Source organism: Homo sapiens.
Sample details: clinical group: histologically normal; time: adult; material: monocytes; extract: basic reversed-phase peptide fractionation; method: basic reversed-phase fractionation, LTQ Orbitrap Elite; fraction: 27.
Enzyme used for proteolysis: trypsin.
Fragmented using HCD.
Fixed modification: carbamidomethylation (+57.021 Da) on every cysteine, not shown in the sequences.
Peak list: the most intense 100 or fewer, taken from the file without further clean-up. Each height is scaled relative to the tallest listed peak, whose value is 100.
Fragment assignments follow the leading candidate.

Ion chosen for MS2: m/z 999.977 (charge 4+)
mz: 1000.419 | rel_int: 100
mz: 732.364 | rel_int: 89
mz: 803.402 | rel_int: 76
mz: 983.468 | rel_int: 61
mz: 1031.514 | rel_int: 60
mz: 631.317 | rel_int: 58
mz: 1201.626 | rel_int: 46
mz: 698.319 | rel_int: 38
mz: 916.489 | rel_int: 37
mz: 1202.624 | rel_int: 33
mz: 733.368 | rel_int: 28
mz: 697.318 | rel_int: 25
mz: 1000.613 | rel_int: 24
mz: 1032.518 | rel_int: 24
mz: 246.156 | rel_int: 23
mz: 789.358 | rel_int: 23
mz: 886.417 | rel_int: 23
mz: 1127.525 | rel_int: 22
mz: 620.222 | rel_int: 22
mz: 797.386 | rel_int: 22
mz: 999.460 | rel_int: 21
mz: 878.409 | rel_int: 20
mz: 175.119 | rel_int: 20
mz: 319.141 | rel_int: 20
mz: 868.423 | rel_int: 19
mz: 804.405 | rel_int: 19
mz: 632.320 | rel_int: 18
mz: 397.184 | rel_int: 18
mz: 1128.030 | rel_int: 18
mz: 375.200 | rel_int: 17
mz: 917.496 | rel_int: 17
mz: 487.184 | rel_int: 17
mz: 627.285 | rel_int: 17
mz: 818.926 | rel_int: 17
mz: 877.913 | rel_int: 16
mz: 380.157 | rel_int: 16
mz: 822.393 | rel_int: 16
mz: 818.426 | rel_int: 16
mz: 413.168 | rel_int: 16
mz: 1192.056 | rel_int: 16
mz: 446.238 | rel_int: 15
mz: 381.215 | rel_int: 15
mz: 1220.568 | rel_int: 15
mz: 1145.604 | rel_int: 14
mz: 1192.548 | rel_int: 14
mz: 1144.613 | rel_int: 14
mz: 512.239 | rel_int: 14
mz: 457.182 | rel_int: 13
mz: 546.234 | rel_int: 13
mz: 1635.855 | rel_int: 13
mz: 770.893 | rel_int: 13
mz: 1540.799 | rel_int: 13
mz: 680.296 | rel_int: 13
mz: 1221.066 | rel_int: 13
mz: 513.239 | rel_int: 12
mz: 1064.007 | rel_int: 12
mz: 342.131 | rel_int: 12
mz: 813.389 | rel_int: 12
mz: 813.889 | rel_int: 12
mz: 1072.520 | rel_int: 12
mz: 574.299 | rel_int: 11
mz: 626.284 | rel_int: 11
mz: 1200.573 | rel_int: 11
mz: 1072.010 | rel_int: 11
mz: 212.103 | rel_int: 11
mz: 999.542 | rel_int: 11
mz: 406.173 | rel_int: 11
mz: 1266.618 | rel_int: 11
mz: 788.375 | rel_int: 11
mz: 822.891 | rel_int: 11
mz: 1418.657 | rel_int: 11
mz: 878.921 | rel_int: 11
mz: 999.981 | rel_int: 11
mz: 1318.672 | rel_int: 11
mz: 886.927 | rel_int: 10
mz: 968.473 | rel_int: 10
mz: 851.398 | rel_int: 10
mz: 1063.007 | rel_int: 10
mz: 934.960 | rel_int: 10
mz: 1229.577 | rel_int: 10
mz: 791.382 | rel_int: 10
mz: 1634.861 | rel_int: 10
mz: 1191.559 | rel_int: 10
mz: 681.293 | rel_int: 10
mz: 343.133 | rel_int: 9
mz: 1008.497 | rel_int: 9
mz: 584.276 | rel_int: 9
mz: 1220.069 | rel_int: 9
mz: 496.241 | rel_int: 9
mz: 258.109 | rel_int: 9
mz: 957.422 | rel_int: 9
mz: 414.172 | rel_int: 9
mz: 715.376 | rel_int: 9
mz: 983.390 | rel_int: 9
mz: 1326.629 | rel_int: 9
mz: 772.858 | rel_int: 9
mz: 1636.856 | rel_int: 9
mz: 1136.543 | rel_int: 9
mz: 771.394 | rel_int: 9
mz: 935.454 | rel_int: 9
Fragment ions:
175.119 → y1
246.156 → y2
375.200 → y3
446.238 → y4
574.299 → y5
631.317 → y6
732.364 → y7
803.402 → y8
916.489 → y9
1031.514 → y10
1144.613 → y11
1201.626 → y12
1540.799 → y15
770.893 → y15++
258.109 → b2
772.858 → b15++
822.393 → b16++
886.417 → b17++
1072.010 → b20++
1200.573 → b22++
983.468 → y19-H2O++
788.375 → b7-H2O
789.358 → b7-NH3
1127.525 → b11-NH3
813.389 → b16-H2O++
877.913 → b17-NH3++
1063.007 → b20-H2O++
1191.559 → b22-H2O++
1192.056 → b22-NH3++
1220.069 → b23-H2O++
1418.657 → b27-NH3++
999.981 → precursor++++
212.103 → internal PN
397.184 → internal GPNQ
413.168 → internal EGPE
414.172 → internal EGPE 13C
632.320 → y6 13C
733.368 → y7 13C
771.394 → y15++ 13C
804.405 → y8 13C
813.889 → b16-H2O++ 13C
822.891 → b16++ 13C
878.409 → b17-NH3++ 13C
886.927 → b17++ 13C
917.496 → y9 13C
1032.518 → y10 13C
1072.520 → b20++ 13C
1192.548 → b22-NH3++ 13C
1202.624 → y12 13C
1220.568 → b23-H2O++ 13C
1221.066 → b23-H2O++ 13C2
Likeliest peptide: QEGPEHKPGPSEPSSVQLEEQEGPNQGLDLATGQAEAR
Probability correct: 99%
Could also be: n/a
Mods: none
Species: Homo sapiens
Measured neutral mass: 3995.879 Da